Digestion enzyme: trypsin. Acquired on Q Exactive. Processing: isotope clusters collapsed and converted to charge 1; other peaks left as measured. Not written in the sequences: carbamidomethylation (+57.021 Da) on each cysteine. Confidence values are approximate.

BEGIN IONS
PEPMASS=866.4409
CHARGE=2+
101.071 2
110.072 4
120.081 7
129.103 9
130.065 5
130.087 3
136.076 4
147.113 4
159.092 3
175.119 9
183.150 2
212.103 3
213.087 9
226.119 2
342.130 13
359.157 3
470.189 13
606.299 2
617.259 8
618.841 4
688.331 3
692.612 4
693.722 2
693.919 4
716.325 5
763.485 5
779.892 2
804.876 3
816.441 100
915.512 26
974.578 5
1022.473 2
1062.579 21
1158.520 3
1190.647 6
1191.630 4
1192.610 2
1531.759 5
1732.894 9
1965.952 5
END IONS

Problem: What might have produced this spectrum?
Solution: LSPDEQFVPLCTAVR
Probability correct: 99%

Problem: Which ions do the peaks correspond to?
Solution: 816.441 y7 | 915.512 y8 | 1062.579 y9 | 470.189 int PDEQ | 342.130 int PDE | 175.119 y1 | 213.087 int PD | 617.259 int PDEQF | 120.081 immonium F | 1190.647 y10 | 1531.759 y13 | 716.325 int PDEQFV | 101.071 immonium Q | 606.299 y5

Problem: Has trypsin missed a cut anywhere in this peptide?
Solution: Count: 0.

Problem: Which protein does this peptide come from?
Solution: Ribose-phosphate pyrophosphokinase, putative (Tb05.27M3.210, Q57Z76), residues 472 to 486.

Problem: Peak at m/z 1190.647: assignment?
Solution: The signal at m/z 1190.647 is annotated y10: the last 10 residues (QFVPLCTAVR), charge 1+.